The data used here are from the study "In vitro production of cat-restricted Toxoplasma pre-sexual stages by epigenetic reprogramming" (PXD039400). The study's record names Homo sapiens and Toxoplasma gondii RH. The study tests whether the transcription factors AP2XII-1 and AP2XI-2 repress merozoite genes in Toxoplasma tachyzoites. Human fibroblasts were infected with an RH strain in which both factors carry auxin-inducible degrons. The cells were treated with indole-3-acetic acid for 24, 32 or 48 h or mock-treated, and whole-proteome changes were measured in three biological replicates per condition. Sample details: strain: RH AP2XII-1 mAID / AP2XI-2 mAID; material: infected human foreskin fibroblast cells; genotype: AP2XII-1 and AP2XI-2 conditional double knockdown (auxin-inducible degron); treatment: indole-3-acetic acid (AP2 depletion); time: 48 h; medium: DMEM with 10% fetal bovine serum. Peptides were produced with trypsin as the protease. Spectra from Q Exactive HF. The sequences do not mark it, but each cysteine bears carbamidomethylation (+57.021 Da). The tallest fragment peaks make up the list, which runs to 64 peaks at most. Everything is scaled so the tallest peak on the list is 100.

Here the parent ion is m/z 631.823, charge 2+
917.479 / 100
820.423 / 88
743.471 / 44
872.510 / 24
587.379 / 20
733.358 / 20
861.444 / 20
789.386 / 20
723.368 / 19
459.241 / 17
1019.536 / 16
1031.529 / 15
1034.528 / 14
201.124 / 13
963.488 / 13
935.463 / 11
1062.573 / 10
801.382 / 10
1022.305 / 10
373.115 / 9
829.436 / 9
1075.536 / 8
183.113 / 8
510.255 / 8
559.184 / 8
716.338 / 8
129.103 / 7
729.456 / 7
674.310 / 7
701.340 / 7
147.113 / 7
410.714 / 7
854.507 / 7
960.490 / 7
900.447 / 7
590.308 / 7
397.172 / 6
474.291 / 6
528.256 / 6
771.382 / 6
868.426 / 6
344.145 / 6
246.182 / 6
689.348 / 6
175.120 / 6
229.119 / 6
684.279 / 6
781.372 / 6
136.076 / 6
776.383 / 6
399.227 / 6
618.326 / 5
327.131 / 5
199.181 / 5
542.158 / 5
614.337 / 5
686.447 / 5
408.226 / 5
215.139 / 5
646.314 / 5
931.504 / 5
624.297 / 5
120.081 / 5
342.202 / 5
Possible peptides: {"ENM[+15.9949]EGVLEVVK": "99%"}
Calculated monoisotopic mass: 1261.6224 Da
Explained intensity: 19%
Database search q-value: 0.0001
Protein: Putative eIF4-gamma/eIF5/eIF2b-epsilon carboxy-terminal domain protein (BN1205_100380, B9PJ24)
Location: 635-645
Order not shown by the fragments: E1-M3, E8-V9
Peak annotations:
y1-H2O 129.103
y1 147.113
y2 246.182
b3-CH4SO 327.131
b3-H2O 373.115
y4 474.291
b5-H2O 559.184
y5 587.379
y6 686.447
y7 743.471
y8-H2O 854.507
y8 872.510